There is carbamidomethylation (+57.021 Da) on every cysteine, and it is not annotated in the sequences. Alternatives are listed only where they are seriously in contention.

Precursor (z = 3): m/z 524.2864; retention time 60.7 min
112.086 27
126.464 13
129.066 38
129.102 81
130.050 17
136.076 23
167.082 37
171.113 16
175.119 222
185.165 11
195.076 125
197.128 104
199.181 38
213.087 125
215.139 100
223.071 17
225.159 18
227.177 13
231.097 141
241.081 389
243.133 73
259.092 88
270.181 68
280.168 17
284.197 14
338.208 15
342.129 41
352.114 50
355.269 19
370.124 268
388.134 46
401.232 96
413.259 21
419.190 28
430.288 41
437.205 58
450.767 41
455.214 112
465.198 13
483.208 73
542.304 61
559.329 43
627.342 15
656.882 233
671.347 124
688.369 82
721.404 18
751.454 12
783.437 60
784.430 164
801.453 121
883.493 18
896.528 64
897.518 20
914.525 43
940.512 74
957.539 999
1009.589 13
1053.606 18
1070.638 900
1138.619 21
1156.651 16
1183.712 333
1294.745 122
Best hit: EEEILGVIEEVRR (0.99)
PTMs: none
Elemental formula: C67H115N19O24
Precursor mass error: +0.7 ppm
Explained intensity: 82%
Cleavages seen: 11 of 12
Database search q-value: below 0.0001
Protein match: Methyltransferase domain-containing protein (SMACR_09004, A0A8S8ZZT5)
Taxon: Sordaria macrospora
Observed mass: 1569.837 Da
Order not fixed by the main ion series: V11-R12
Peak annotations:
m/z 112.086: Imm-R-NH3
m/z 171.113: internal-LG
m/z 175.119: y1+
m/z 199.181: internal-IL-CO
m/z 215.139: internal-EI-CO
m/z 227.177: internal-IL
m/z 231.097: a2+
m/z 241.081: b2-H2O+
m/z 243.133: internal-EI
m/z 259.092: b2+
m/z 270.181: internal-LGV
m/z 280.168: y4++
m/z 284.197: internal-ILG
m/z 370.124: b3-H2O+
m/z 388.134: b3+
m/z 401.232: y6++
m/z 413.259: y3-NH3+
m/z 430.288: y3+
m/z 450.767: y7++
m/z 483.208: b4-H2O+
m/z 542.304: y4-NH3+
m/z 559.329: y4+
m/z 656.882: y11++
m/z 671.347: y5-NH3+
m/z 688.369: y5+
m/z 721.404: y12++
m/z 783.437: y6-H2O+
m/z 784.430: y6-NH3+
m/z 801.453: y6+
m/z 940.512: y8-NH3+
m/z 957.539: y8+
m/z 1053.606: y9-NH3+
m/z 1070.638: y9+
m/z 1183.712: y10+
m/z 1294.745: y11-H2O+

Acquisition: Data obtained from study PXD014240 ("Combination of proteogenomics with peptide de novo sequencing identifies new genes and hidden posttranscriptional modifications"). Species sampled: Sordaria macrospora. Conditions of this sample: strain: R19027 (wild type); genotype: wild type; genome: PRJNA391581; material: mycelium; time: 7 days; medium: BMM liquid medium; method: trypsin digestion, pH 8. The proteins had been digested by trypsin.